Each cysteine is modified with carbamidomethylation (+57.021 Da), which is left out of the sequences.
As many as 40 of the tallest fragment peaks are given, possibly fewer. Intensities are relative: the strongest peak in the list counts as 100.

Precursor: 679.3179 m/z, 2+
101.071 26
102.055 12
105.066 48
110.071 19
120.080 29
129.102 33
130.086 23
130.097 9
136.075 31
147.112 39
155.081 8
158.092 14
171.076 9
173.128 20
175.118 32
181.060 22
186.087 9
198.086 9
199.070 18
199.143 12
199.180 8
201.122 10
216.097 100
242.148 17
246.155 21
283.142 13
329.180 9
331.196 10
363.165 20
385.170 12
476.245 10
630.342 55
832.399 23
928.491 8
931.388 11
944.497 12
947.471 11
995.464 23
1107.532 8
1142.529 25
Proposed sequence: SQFYSDPTDAVK
ID confidence: probable
Mods: none
Chemical formula: C60H88N14O22
Mass error: +1.1 ppm
Bonds covered: 5 of 11
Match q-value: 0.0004
Source protein: Succinyl-CoA:3-ketoacid-coenzyme A transferase (OXCT2, A0A671V3I3)
Residues: 49-60
Species: Sparus aurata
Measured neutral mass: 1356.621 Da
Residues the ladder does not order: S1-Q2, S5-D6, P7-V11
Peak identities:
- immonium Q, 101.071
- immonium F, 120.080
- y1-H2O+, 129.102
- y1-NH3+, 130.086
- immonium Y, 136.075
- y1+, 147.112
- b2-H2O+, 198.086
- b2-NH3+, 199.070
- b2+, 216.097
- b3+, 363.165
- internal PTDA, 385.170
- y6+, 630.342
- y8+, 832.399
- y9+, 995.464
- y10+, 1142.529

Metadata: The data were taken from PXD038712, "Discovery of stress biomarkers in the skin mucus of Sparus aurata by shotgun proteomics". The sample was obtained from Sparus aurata. Recorded for this sample: material: skin mucus; treatment: repeated net-handling. Digestion: trypsin. Acquired on Q Exactive.